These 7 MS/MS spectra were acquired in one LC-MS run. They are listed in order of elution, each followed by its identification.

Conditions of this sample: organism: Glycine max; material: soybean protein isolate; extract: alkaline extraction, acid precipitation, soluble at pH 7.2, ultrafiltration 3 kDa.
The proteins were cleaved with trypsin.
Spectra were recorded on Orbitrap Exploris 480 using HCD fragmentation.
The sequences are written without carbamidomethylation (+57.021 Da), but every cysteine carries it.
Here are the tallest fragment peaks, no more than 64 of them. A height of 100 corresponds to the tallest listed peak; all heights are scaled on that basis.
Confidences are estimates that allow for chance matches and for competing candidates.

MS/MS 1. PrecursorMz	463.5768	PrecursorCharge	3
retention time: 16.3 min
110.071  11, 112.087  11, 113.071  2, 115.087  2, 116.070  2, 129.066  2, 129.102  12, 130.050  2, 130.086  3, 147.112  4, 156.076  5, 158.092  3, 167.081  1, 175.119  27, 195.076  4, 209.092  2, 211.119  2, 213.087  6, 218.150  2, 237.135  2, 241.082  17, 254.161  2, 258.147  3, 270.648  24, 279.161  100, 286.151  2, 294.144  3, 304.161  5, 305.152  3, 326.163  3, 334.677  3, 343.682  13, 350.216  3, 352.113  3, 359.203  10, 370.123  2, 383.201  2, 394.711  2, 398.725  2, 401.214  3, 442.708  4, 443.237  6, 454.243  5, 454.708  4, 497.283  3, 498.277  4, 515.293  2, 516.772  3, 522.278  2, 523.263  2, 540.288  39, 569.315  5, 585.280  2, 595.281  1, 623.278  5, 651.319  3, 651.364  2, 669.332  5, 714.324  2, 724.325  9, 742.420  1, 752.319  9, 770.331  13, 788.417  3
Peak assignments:
mz,ion
175.12,y1 +R
651.36,y5
788.42,y6 +H
394.71,y6(2+)
516.77,y8(2+) +PF
454.24,b4
158.09,y1-NH3
113.07,b2-H2O(2+)
110.07,imm. H
112.09,imm. R-NH3
Leading candidate: NKNPFHFNSKR, very likely, 90%
Modifications: none
Formula: C62H93N21O16

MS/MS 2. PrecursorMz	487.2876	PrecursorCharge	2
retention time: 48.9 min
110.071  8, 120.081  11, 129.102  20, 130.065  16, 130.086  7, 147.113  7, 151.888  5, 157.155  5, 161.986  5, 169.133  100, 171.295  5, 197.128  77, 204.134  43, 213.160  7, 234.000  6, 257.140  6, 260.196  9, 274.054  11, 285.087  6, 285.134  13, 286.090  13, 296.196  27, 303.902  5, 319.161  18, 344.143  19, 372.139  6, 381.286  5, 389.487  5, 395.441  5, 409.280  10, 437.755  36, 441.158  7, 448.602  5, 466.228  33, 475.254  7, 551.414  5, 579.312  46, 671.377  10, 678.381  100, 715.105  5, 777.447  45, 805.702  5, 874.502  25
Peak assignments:
mz,ion
147.11,y1 +K
204.13,y2 +G
319.16,y3 +D
466.23,y4 +F
579.31,y5 +L
678.38,y6 +V
777.45,y7 +V
874.50,y8 +P
437.76,y8(2+)
197.13,b2 +VP
296.20,b3 +V
129.10,y1-H2O
130.09,y1-NH3
169.13,a2
213.16,int VL
409.28,int PVVL
475.25,int VLFD
671.38,int PVVLFD
120.08,imm. F
Leading candidate: VPVVLFDGK, near certain, 99%
Modifications: none
Formula: C47H76N10O12

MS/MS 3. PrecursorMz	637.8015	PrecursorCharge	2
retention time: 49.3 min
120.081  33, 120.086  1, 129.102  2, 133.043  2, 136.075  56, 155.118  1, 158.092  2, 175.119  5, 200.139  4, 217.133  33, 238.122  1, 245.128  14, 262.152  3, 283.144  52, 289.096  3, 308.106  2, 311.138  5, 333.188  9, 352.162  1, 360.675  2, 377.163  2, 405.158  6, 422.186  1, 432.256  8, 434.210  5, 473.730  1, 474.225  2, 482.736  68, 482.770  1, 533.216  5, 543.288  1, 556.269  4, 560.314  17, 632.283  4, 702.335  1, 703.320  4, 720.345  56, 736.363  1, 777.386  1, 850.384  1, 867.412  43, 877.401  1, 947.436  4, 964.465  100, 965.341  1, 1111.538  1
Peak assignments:
mz,ion
175.12,y1 +R
262.15,y2 +S
333.19,y3 +A
432.26,y4 +V
560.31,y5 +Q
720.35,y6 +C
360.68,y6(2+)
867.41,y7 +F
434.21,y7(2+)
964.47,y8 +P
482.74,y8(2+)
1111.54,y9 +F
556.27,y9(2+)
311.14,b2 +YF
158.09,y1-NH3
543.29,y5-NH3
702.34,y6-H2O
703.32,y6-NH3
352.16,y6-NH3(2+)
850.38,y7-NH3
947.44,y8-NH3
473.73,y8-H2O(2+)
474.23,y8-NH3(2+)
283.14,a2
217.13,int FP-CO
245.13,int FP
289.10,int CQ
308.11,int FC
405.16,int PFC
533.22,int PFCQ
632.28,int PFCQV
120.08,imm. F
133.04,imm. C(cam)
136.08,imm. Y
Leading candidate: YFPFCQVASR, near certain, 99%
Modifications: only the fixed ones
Formula: C59H83N15O15S

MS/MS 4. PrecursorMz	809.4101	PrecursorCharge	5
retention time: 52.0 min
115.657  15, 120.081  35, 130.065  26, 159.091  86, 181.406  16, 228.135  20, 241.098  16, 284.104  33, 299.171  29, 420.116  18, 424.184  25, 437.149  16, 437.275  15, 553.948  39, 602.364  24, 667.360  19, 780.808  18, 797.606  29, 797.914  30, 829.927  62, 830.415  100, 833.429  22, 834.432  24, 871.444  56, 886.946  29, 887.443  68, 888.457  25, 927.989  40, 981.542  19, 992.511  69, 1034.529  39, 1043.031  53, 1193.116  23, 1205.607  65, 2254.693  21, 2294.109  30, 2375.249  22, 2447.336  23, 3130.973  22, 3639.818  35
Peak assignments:
mz,ion
602.36,y6
833.43,y8 +CA
1205.61,y11 +PFQ
667.36,y12(2+) +K
829.93,y15(2+) +PNN
886.95,y16(2+) +N
228.14,b2 +LN
299.17,b3 +A
797.91,b15(2+)
871.44,b16(2+) +F
927.99,b17(2+) +I
992.51,b18(2+) +E
1043.03,b19(2+) +T
1034.53,b19-NH3(2+)
120.08,imm. F
159.09,imm. W
834.43,y8 isotope
Leading candidate: LNALKPDNRIESEGGFIETWNPNNKPFQCAGVALSR, very likely, 90%
Modifications: only the fixed ones
Formula: C177H276N52O55S

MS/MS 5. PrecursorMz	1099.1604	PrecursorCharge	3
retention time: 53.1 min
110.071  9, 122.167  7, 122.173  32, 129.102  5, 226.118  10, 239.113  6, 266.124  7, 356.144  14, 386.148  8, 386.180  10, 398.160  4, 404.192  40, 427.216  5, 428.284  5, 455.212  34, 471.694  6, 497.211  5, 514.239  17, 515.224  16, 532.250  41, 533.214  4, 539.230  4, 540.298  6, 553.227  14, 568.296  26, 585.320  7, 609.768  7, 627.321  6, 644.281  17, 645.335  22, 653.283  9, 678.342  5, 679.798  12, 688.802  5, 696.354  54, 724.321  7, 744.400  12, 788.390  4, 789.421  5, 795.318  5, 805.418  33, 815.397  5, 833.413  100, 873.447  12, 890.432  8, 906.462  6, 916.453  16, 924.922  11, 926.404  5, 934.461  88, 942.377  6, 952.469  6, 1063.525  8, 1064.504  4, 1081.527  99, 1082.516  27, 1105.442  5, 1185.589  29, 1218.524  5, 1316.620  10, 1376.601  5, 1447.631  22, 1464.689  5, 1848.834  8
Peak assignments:
mz,ion
1185.59,y10
1316.62,y11 +M
1848.83,y15
924.92,y15(2+)
266.12,b2 +HQ
795.32,b6
398.16,b6(2+)
942.38,b7 +F
471.69,b7(2+)
1105.44,b8 +Y
553.23,b8(2+)
1218.52,b9 +L
609.77,b9(2+)
653.28,b10(2+) +S
1376.60,b11 +A
688.80,b11(2+)
1447.63,b12 +A
724.32,b12(2+)
129.10,y1-H2O
644.28,b10-H2O(2+)
679.80,b11-H2O(2+)
110.07,imm. H
Leading candidate: HQNDHYFYLSAAPQCFMPDYHLDNAIK, very likely, 90%
Modifications: only the fixed ones
Formula: C149H207N39O43S2

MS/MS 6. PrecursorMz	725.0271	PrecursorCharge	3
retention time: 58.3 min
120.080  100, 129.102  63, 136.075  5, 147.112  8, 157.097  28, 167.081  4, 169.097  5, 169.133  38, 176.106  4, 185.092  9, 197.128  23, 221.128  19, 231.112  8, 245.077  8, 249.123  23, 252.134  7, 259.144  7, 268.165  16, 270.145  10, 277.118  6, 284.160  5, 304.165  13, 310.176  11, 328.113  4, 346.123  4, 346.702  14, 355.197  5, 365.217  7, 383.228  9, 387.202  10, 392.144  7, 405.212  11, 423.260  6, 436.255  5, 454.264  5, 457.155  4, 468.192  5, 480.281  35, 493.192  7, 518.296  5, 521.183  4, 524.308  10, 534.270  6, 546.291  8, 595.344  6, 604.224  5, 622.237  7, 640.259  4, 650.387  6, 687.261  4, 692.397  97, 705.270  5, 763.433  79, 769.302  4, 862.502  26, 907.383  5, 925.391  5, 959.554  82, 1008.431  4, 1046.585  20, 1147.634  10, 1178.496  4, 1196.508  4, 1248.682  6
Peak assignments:
mz,ion
147.11,y1 +K
310.18,y2 +Y
423.26,y3 +L
524.31,y4 +T
595.34,y5 +A
692.40,y6 +P
346.70,y6(2+)
763.43,y7 +A
862.50,y8 +V
959.55,y9 +P
480.28,y9(2+)
1046.59,y10 +S
1147.63,y11 +T
1248.68,y12 +T
157.10,b2 +GV
304.17,b3 +F
405.21,b4 +T
925.39,b8
387.20,b4-H2O
534.27,b5-H2O
907.38,b8-H2O
1008.43,b9-H2O
1196.51,b11-H2O
129.10,a2
167.08,int SP-H2O
169.10,int AP
169.13,int PV-CO
185.09,int SP
197.13,int PV
221.13,int FT-CO
231.11,int FT-H2O
245.08,int ED
249.12,int FT
252.13,int PAT-H2O
268.17,int PVA
270.15,int PAT
277.12,int FE
284.16,int SPV
328.11,int DET-H2O
346.12,int DET
355.20,int SPVA
365.22,int PVAP
383.23,int PATL
392.14,int FED
436.26,int PVAPA
493.19,int TFED
521.18,int FEDE
546.29,int PATLY
120.08,imm. F
136.08,imm. Y
Leading candidate: GVFTFEDETTSPVAPATLYK, near certain, 99%
Modifications: none
Formula: C100H149N21O33

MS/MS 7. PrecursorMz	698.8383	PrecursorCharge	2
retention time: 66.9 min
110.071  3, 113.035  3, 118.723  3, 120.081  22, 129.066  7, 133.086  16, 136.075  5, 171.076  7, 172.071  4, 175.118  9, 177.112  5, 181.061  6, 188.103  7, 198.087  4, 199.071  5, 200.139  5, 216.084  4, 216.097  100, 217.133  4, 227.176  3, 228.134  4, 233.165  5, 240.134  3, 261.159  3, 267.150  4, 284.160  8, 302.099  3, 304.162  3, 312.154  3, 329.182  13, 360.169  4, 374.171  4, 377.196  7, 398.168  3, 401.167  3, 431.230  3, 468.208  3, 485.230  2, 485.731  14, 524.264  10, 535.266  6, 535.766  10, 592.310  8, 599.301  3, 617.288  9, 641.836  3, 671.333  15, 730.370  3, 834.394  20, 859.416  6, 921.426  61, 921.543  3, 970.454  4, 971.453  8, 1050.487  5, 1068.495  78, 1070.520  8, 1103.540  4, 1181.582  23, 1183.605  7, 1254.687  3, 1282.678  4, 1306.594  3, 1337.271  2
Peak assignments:
mz,ion
175.12,y1 +R
377.20,y3 +MA
524.26,y4 +F
671.33,y5 +F
834.39,y6 +Y
921.43,y7 +S
1068.50,y8 +F
1181.58,y9 +I
216.10,b2 +TN
329.18,b3 +I
360.17,y3-NH3
1050.49,y8-H2O
198.09,b2-H2O
199.07,b2-NH3
312.15,b3-NH3
188.10,a2
200.14,int NI-CO
228.13,int NI
233.17,int IF-CO
261.16,int IF
398.17,int FSY
120.08,imm. F
136.08,imm. Y
Leading candidate: TNIFSYFFMAR, near certain, 99%
Modifications: none
Formula: C67H93N15O16S